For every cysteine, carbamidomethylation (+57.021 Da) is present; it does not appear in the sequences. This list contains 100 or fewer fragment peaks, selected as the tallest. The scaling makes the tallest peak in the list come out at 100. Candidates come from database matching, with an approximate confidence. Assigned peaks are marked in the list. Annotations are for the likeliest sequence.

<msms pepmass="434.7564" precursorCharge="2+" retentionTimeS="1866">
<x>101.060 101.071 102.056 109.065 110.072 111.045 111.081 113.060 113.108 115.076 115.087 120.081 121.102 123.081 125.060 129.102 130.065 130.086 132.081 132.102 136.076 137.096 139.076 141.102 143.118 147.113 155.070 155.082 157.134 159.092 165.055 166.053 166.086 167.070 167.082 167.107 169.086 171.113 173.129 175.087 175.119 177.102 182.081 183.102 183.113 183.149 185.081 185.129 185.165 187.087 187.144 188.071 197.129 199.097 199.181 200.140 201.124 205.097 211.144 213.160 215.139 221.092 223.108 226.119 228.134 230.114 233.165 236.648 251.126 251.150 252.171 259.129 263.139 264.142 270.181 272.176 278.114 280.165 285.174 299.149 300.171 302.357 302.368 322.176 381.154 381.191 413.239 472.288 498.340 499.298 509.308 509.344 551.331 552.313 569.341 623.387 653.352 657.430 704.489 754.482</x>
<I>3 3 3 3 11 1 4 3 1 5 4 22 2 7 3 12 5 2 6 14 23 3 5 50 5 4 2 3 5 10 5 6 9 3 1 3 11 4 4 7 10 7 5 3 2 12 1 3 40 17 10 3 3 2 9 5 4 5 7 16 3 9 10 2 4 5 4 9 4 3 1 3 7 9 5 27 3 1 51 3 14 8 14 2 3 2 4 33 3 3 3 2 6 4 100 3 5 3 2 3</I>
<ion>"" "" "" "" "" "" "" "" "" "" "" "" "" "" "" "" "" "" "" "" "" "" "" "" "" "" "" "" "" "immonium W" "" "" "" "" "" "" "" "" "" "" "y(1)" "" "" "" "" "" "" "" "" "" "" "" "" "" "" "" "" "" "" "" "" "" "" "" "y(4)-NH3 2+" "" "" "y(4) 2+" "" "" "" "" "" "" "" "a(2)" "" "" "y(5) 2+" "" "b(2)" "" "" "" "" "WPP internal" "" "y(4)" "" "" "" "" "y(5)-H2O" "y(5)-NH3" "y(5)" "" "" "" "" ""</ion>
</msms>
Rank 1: LWPPLSR
Est. probability: 40%
Alternative assignments: none of these (confidence 60%)

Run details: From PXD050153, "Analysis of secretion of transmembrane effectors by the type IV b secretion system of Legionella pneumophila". The material is from Legionella pneumophila. Enzymatic digestion was performed using trypsin. Fragmentation was carried out by HCD, with Q Exactive as the instrument.